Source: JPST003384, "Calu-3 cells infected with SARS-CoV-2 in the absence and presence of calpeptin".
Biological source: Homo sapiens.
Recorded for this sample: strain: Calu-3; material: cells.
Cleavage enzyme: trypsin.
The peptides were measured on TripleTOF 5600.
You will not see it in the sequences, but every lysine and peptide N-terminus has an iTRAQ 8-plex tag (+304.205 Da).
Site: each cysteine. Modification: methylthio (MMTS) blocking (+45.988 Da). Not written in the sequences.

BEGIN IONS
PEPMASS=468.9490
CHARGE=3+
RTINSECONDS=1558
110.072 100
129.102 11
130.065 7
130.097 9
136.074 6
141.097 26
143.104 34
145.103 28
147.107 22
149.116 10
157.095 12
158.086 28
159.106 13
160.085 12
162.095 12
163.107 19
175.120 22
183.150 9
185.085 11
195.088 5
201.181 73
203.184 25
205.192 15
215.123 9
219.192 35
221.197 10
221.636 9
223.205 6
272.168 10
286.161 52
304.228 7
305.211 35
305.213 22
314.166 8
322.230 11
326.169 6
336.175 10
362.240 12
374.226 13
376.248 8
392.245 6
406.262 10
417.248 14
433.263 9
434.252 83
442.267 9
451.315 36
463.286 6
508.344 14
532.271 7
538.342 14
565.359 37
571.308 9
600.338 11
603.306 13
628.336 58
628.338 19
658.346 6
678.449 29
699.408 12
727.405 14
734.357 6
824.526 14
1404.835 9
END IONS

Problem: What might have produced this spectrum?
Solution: EHGVLGGK
Posterior probability: 99%

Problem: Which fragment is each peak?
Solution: 451.315 (y1), 508.344 (y2), 565.359 (y3), 678.449 (y4), 434.252 (b1), 571.308 (b2), 286.161 (b2^2+), 628.336 (b3), 727.405 (b4), 406.262 (a1), 600.338 (a3), 699.408 (a4), 1404.835 (precursor), 110.072 (imm H), 305.213 (cleaved tag)

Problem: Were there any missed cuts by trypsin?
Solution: There are none.

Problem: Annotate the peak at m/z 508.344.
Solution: At m/z 508.344: y2, corresponding to the last 2 residues (GK), charge 1+.

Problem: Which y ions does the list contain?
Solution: y1, y2, y3 and y4.